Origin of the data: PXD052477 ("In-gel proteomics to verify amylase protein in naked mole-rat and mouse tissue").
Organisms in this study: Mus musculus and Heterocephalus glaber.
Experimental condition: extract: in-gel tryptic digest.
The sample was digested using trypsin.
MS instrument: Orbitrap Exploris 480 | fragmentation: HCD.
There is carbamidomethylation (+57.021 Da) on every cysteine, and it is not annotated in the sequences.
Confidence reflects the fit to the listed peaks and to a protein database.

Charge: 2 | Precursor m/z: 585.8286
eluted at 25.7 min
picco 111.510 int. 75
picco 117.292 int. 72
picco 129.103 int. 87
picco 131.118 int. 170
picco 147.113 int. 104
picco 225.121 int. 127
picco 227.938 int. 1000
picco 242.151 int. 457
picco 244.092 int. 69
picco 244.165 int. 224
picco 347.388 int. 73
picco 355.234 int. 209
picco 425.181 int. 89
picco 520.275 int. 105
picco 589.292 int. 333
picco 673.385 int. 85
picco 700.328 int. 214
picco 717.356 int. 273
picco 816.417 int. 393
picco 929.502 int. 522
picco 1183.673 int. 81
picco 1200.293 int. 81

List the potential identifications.
LQLVQGGQAEK (confident)

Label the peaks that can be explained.
y1 = 147.11, y6 = 589.29, y7 = 717.36, y8 = 816.42, y9 = 929.50, b2 = 242.15, b3 = 355.23, y1-H2O = 129.10, y7-NH3 = 700.33, y10-H2O^2 = 520.28, b2-NH3 = 225.12

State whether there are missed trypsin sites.
None present.

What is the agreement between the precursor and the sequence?
Taking 585.8275 as the calculated m/z, the error equals +1.9 ppm.

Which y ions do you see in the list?
y1, y6, y7, y8 and y9.

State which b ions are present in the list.
b2 and b3.